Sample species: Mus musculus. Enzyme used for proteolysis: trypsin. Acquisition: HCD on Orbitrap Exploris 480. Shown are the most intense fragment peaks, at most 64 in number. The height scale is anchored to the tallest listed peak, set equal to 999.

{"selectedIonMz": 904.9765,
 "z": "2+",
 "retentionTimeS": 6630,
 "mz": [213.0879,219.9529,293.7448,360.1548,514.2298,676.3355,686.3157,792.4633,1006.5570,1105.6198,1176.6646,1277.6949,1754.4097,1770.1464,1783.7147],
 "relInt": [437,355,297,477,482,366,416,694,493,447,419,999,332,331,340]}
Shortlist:
#1 PDFTATAVVDGAFKEIK	0.90
Modified residues: none; Calculated mass: 1807.9356 Da; Mass error: +1.6 ppm; Matched intensity: 71%; Backbone bonds with an ion: 7 of 16; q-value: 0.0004
Ions assigned: 792.4633: y7; 1006.5570: y9; 1105.6198: y10; 1176.6646: y11; 1277.6949: y12; 213.0879: b2; 360.1548: b3; 514.2298: b5-H2O; 686.3157: b7-H2O